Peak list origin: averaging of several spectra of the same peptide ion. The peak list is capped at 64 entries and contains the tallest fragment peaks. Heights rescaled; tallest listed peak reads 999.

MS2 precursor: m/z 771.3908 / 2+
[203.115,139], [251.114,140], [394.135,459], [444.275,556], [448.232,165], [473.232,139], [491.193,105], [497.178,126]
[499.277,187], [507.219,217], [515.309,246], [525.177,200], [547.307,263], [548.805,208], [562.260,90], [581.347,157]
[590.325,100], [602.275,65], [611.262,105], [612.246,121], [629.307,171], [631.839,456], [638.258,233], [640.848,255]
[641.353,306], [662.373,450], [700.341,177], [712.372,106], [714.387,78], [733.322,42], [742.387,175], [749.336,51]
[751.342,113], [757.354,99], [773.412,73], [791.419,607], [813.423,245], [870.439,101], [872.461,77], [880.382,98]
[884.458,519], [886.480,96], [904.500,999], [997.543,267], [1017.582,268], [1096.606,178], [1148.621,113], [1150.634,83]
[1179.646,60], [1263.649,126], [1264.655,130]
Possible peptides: {"FMDMLLEFAPLSK": "confident, 99%"}
PTMs: none | Share of listed intensity explained: 50% | Bonds covered: 8 of 12 | Order not fixed by the main ion series: F1-M2, P10-K13
Peak annotations: {"444.275": "y4", "515.309": "y5 +A", "662.373": "y6 +F", "791.419": "y7 +E", "904.500": "y8 +L", "1017.582": "y9 +L", "1148.621": "y10 +M", "1263.649": "y11 +D", "394.135": "b3 +FMD", "525.177": "b4 +M", "638.258": "b5 +L", "751.342": "b6 +L", "880.382": "b7 +E", "773.412": "y7-H2O", "886.480": "y8-H2O", "733.322": "b6-H2O", "251.114": "a2", "497.178": "a4", "473.232": "int DMLL", "491.193": "int MDML", "1264.655": "y11 iso1"}

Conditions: Source species: Zea mays. Fragmented by CID.